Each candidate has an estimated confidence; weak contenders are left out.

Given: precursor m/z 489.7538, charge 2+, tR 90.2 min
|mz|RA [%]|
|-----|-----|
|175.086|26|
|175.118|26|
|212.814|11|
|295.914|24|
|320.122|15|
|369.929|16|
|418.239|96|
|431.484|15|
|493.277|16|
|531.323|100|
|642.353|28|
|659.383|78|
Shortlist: {"DGFQLGSVR": 0.99}
Chemical formula: C42H67N13O14; Theoretical neutral mass: 977.4930 Da; Mass error: +0.0 ppm; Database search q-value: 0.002; Precursor neutral mass: 977.493 Da; Specificity: one end was not made by the enzyme; Order taken from the database: D1-F3, G6-V8
Ions assigned: 175.118 [y1]; 418.239 [y4]; 531.323 [y5]; 659.383 [y6]; 320.122 [b3]; 642.353 [y6-NH3]

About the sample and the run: Proteins were digested with trypsin. Mass spectrometer: Q Exactive.